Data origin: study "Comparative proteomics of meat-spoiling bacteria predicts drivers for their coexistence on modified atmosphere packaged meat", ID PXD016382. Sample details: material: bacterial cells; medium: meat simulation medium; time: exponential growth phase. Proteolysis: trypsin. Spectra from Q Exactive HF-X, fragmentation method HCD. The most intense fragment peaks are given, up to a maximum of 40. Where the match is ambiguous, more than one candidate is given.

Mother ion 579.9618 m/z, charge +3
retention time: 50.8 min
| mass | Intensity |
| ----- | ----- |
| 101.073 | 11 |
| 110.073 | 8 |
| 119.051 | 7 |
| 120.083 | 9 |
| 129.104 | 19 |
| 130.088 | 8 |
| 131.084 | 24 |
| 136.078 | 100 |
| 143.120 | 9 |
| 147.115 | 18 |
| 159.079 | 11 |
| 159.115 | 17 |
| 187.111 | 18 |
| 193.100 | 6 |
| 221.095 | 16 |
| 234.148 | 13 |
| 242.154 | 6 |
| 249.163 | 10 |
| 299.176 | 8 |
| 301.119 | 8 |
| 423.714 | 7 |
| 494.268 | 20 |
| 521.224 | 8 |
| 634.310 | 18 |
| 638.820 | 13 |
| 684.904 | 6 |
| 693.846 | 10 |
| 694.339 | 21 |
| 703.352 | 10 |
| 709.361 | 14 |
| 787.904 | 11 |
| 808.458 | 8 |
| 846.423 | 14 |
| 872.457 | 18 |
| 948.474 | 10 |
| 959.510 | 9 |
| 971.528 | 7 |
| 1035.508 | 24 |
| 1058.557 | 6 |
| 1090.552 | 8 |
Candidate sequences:
#1 YGIQWMLHSQPYSK (prob. 0.99)
Molecular formula: C81H116N20O21S
Theoretical neutral mass: 1736.8345 Da
Precursor error: +16.7 ppm
Share of listed intensity explained: 60%
Backbone bonds with an ion: 10 of 13
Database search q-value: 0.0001
Observed mass: 1736.864 Da
Fragment annotation:
y1	147.115
y2	234.148
y4	494.268
y6	709.361
y7	846.423
y7++	423.714
y8	959.510
y9	1090.552
y10++	638.820
y13++	787.904
b2	221.095
y1-H2O	129.104
y1-NH3	130.088
y11-H2O++	693.846
y11-NH3++	694.339
a2	193.100
internal IQ	242.154
internal GIQ	299.176
immonium Q	101.073
immonium H	110.073
immonium Y	136.078